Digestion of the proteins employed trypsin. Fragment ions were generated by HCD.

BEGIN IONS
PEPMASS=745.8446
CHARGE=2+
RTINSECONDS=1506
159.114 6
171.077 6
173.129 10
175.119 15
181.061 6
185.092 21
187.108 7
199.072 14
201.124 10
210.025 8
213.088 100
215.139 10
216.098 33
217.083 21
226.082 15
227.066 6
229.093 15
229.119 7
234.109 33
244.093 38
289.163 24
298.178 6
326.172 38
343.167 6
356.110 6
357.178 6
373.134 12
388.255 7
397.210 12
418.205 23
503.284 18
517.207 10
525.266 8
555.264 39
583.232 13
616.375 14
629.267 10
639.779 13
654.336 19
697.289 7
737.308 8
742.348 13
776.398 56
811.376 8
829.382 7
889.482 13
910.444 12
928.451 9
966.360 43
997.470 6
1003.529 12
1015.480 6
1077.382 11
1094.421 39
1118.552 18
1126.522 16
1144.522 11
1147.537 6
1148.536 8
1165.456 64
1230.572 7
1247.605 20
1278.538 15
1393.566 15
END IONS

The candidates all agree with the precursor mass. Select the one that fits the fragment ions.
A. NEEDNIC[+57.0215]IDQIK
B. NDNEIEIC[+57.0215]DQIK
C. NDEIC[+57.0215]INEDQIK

Candidate A. For the b and y ions, the match counts are 10 for A, 3 for B and 2 for C.

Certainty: very high
Ion assignments: a2 216.098, b2-H2O 226.082, b2-NH3 227.066, b2 244.093, b3-NH3 356.110, internal IDQ 357.178, b3 373.134, y3 388.255, y4 503.284, internal C[+57.0215]IDQ 517.207, y5 616.375, b6-H2O 697.289, y6 776.398, y7 889.482, y8 1003.529, y9 1118.552, y10-NH3 1230.572, y10 1247.605